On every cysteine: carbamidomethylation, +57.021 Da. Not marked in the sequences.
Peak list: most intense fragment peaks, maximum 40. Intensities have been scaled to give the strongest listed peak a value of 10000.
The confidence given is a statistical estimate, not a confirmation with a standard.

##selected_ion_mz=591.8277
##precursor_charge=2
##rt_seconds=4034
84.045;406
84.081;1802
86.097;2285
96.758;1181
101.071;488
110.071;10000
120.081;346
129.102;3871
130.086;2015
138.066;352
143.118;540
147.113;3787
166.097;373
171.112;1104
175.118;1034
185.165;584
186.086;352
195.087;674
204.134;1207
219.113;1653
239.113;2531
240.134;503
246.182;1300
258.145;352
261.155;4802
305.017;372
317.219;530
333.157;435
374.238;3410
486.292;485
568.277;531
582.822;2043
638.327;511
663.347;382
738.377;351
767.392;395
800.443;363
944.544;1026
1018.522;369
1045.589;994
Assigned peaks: [(147.113, "y1+ +K"), (246.182, "y2+ +V"), (317.219, "y3+ +A"), (944.544, "y9+"), (1045.589, "y10+ +T"), (239.113, "b2+ +HT"), (568.277, "b5+ +ETV"), (738.377, "b7+ +LG"), (129.102, "y1-H2O+"), (130.086, "y1-NH3+"), (663.347, "b6-H2O+"), (1018.522, "b10-H2O+"), (582.822, "parent-H2O++"), (143.118, "int(LG-CO)"), (171.112, "int(LG)"), (186.086, "int(GQ)"), (84.045, "imm. E-H2O"), (84.081, "imm. K-NH3"), (86.097, "imm. L/I"), (101.071, "imm. Q"), (110.071, "imm. H")]
Best candidate: HTETVLGQAVK, 99%
Mods: none; Elemental formula: C51H87N15O17; Theoretical neutral mass: 1181.6404 Da; Mass error: +0.3 ppm; Matched intensity: 66%; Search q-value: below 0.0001; Order not shown by the fragments: E3-V5, L6-G7

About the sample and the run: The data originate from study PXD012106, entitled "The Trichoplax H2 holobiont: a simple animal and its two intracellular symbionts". In terms of species, the sample is from Trichoplax sp. H2. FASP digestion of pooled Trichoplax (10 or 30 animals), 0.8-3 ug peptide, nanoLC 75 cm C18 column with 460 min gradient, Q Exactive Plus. Sample details: material: whole animals. Proteolysis: trypsin. The fragments were produced by HCD.